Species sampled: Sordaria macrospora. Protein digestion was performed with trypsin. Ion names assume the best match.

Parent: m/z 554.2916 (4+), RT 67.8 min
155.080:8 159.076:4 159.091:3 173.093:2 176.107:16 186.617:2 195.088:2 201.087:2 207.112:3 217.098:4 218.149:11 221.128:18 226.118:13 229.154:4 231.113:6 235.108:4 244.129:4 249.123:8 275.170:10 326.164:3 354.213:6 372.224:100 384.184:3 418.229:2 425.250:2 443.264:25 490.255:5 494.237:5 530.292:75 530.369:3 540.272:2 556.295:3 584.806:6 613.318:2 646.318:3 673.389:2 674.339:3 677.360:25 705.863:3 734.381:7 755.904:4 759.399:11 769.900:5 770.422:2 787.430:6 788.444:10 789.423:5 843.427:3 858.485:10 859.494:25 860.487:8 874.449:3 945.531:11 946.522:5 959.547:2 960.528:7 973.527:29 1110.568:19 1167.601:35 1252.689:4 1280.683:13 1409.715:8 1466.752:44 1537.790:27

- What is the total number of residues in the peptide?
  Length: 21 residues.

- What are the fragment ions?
  * 155.080 = int. PG
* 159.076 = int. SA
* 159.091 = imm(W)
* 186.617 = y(4) 2+
* 195.088 = int. HG
* 207.112 = int. FS-CO
* 217.098 = int. FS-H2O
* 218.149 = y(2)
* 226.118 = int. APG
* 235.108 = int. FS
* 275.170 = y(3)
* 326.164 = b(2)-NH3
* 354.213 = y(4)-H2O
* 372.224 = y(4)
* 443.264 = y(5)
* 490.255 = b(3)
* 530.292 = y(6)
* 674.339 = b(5)
* 677.360 = y(7)
* 787.430 = b(6)
* 874.449 = b(7)
* 945.531 = a(8)
* 973.527 = b(8)
* 1167.601 = b(10)
* 1252.689 = a(11)
* 1280.683 = b(11)
* 1409.715 = b(12)
* 1466.752 = b(13)
* 1537.790 = b(14)

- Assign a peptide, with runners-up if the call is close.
  WRFPSLSVHGIEGAFSAPGAK [99%]

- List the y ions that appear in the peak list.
  y2, y3, y4, y5, y6 and y7.